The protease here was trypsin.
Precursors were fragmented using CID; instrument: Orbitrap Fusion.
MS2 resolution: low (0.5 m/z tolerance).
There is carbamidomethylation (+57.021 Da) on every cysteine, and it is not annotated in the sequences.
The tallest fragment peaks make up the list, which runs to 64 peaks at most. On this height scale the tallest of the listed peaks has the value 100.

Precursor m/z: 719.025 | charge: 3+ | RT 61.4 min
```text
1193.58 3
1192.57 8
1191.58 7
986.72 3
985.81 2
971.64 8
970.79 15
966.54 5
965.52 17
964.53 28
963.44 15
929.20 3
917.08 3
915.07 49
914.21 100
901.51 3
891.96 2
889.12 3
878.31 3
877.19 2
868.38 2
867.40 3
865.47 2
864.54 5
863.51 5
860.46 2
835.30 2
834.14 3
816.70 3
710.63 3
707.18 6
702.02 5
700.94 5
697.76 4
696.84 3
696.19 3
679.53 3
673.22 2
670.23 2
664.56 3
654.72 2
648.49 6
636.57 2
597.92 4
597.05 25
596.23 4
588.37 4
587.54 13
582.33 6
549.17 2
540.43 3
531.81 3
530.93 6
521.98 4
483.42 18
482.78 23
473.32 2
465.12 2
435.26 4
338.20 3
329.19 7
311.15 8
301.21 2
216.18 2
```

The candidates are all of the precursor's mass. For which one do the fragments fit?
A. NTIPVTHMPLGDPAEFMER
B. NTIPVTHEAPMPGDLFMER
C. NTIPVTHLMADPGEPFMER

B - NTIPVTHEAPMPGDLFMER.

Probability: 99%
Interpreted peaks: {"b_2": 216.18, "a_3": 301.21, "b_3-H2O": 311.15, "b_3": 329.19, "y_3": 435.26, "b_10²⁺": 530.93, "y_4": 582.33, "b_11-H2O²⁺": 587.54, "y_10²⁺": 597.05, "y_12²⁺": 696.84, "y_7": 867.40, "y_16²⁺": 914.21, "b_9": 963.44, "y_8": 964.53, "y_8+i": 965.52, "y_17²⁺": 970.79, "b_11": 1191.58, "y_10": 1192.57, "y_10+i": 1193.58}